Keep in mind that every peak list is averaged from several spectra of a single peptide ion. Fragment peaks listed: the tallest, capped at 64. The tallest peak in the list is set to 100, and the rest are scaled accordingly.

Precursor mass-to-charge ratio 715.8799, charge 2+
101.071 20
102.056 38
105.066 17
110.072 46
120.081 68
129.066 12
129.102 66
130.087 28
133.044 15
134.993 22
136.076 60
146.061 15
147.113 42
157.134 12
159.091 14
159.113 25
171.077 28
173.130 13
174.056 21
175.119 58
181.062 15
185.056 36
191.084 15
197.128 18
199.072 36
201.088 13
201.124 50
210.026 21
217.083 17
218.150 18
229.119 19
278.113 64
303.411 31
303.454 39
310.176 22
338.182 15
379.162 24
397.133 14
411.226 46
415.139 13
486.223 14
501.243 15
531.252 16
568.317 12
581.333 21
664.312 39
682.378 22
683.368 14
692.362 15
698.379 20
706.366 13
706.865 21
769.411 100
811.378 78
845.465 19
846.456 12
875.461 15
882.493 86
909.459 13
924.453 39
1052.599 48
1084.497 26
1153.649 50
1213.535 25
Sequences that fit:
* SW(+3.99)TGLISTGITYK, almost certain
Elemental formula: C65H103N15O21
Species: Escherichia coli
Order not fixed by the main ion series: S1-W2, G4-L5, G9-I10
Ion assignments: 147.113 -> y1 | 310.176 -> y2 | 411.226 -> y3 | 581.333 -> y5 | 682.378 -> y6 | 769.411 -> y7 | 882.493 -> y8 | 1052.599 -> y10 | 1153.649 -> y11 | 278.113 -> b2 | 379.162 -> b3 | 129.102 -> y1-18 | 130.087 -> y1-17 | 568.317 -> y11-18^2 | 531.252 -> b5-18 | 136.076 -> Y immonium | 159.091 -> W immonium

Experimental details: Derived from Escherichia coli. The peptide ions were fragmented by HCD.